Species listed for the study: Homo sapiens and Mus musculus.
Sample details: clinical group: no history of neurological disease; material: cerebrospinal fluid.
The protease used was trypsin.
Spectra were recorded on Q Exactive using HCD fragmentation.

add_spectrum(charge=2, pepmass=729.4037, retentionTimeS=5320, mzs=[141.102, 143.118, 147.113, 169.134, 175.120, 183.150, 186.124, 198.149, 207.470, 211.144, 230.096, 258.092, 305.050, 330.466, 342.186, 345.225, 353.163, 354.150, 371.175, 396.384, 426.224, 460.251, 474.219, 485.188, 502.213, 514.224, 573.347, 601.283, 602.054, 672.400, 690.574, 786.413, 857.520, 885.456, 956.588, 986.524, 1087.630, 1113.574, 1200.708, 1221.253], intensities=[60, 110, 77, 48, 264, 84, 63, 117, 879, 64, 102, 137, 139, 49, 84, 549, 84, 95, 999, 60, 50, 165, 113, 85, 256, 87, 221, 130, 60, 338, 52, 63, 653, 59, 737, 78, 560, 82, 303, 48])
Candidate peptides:
#1 C(+57.02)PLMVK(+57.02)VLDAVR, high, 90%
Modified residues: carbamidomethylation on C1 and carbamidomethylation on K6
Formula: C63H112N18O17S2
Calculated monoisotopic mass: 1456.7894 Da
Precursor mass error: +2.3 ppm
Matched intensity: 71%
Backbone bonds with an ion: 9 of 11
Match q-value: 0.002
Peaks accounted for: y1 = 175.12 | PL-CO internal = 183.15 | PL internal = 211.14 | a2 = 230.10 | b2 = 258.09 | PLM internal = 342.19 | y3 = 345.23 | b3-H2O = 353.16 | b3 = 371.18 | y4 = 460.25 | a4 = 474.22 | b4 = 502.21 | b5 = 601.28 | y6 = 672.40 | b6 = 786.41 | y7 = 857.52 | b7 = 885.46 | y8 = 956.59 | y9 = 1087.63 | b9 = 1113.57 | y10 = 1200.71